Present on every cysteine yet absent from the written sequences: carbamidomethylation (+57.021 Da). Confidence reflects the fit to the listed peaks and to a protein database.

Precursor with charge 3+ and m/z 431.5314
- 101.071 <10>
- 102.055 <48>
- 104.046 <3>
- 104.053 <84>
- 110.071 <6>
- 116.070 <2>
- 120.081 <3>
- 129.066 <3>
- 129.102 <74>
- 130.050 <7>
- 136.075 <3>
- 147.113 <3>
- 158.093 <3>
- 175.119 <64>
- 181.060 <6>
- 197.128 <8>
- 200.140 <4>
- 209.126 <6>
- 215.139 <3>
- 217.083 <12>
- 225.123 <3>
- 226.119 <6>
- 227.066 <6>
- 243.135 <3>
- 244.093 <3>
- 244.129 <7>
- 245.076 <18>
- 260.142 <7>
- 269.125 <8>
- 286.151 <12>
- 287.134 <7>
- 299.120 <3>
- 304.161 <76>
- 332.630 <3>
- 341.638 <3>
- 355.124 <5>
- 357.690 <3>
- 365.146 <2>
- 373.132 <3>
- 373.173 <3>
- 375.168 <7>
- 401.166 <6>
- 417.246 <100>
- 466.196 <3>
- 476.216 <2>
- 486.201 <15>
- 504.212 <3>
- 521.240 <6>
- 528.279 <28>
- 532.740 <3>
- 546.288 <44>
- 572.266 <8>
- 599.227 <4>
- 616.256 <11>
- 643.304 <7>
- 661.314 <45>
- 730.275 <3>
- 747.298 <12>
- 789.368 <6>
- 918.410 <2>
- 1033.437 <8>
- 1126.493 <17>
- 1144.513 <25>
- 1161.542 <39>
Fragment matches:
417.246 y3
104.053 imm(M)
304.161 y2
175.119 y1
102.055 imm(E)
661.314 y5
546.288 y4
1161.542 y9
528.279 y4-H2O
1144.513 y9-NH3
245.076 internal DE
486.201 b4-H2O
286.151 y2-H2O
747.298 b6
217.083 internal DE-CO
101.071 imm(Q)
1033.437 y8
572.266 y9-H2O++
244.129 internal KD
260.142 b2
287.134 y2-NH3
643.304 y5-H2O
375.168 b3
789.368 y6
209.126 y3++
227.066 internal DE-H2O
355.124 internal DEQ-H2O
730.275 b6-NH3
158.093 y1-NH3
243.135 internal EI
244.093 b4-NH3++
373.132 internal DEQ
225.123 internal EI-H2O
504.212 b4
373.173 internal KDE
215.139 internal EI-CO
476.216 a4
918.410 y7
365.146 b6-H2O++
Best hit: MKDEQDEIER (prob. 0.99)
Chemical formula: C51H85N15O22S
Bond coverage: 9 of 9
Measured neutral mass: 1291.572 Da
Residues whose order the peaks leave open: none

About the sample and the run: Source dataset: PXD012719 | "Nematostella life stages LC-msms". Species: Nematostella vectensis. Protein cleavage by trypsin. The measurements were made on Q Exactive. Where isotope peaks gave a fragment's charge, it was converted to its singly charged m/z.